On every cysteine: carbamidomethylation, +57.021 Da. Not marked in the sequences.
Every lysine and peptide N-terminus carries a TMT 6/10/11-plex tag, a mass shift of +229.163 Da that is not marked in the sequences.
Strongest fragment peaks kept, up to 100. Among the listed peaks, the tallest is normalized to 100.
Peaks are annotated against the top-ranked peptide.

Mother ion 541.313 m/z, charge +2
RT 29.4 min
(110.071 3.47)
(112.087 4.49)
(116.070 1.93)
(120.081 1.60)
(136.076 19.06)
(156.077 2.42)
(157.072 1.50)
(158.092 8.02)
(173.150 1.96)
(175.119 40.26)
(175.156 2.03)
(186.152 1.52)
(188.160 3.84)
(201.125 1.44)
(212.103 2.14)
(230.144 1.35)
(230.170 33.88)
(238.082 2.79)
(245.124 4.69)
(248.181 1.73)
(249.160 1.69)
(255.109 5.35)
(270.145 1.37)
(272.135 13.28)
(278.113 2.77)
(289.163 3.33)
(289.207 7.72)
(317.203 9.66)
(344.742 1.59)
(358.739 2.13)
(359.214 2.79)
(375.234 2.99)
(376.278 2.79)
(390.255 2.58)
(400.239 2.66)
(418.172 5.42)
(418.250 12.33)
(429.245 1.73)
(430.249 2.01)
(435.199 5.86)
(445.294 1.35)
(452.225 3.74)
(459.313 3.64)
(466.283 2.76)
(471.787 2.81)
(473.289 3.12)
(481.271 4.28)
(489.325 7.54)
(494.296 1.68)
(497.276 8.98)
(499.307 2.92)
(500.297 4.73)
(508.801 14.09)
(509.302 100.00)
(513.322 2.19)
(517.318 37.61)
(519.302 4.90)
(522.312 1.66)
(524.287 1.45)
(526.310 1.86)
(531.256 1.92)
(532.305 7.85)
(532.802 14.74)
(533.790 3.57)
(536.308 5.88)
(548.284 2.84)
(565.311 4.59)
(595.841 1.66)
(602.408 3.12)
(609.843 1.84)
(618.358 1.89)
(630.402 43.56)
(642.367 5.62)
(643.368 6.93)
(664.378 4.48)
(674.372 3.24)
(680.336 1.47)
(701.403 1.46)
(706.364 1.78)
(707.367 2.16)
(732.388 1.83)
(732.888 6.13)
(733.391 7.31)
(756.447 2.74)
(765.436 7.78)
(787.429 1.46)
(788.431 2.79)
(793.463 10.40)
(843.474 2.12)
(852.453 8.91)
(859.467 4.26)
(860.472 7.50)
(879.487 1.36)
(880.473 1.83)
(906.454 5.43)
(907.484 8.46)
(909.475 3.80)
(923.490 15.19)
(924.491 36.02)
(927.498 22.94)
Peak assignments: 175.119 = y1, 289.163 = y2, 452.225 = y3, 565.311 = y4, 664.378 = y5, 317.203 = b1, 418.250 = b2, 517.318 = b3, 630.402 = b4, 793.463 = b5, 158.092 = y1-NH3, 272.135 = y2-NH3, 435.199 = y3-NH3, 548.284 = y4-NH3, 400.239 = b2-H2O, 499.307 = b3-H2O, 289.207 = a1, 390.255 = a2, 489.325 = a3, 602.408 = a4, 532.305 = precursor-H2O++, 532.802 = precursor-NH3++, 112.087 = Imm-R-NH3, 136.076 = Imm-Y, 230.170 = intact tag
Plausible peptides: {"STVLYNR": "very strong"}
PTMs: only the fixed ones | Formula: C45[13C]4H81N12[15N]O14 | Theoretical neutral mass: 1080.6130 Da | Intensity explained: 43% | Bonds covered: 6 of 6 | Neutral mass: 1080.611 Da | Order not fixed by the main ion series: none

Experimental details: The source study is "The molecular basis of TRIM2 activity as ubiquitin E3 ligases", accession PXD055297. The study covers Homo sapiens and Mus musculus. Sample details: method: TMT isobaric labelling, high pH reversed-phase fractionation, nanoLC-MS/MS DDA; fraction: fraction 10. The proteins had been digested by trypsin. Note that fragmentation was by HCD.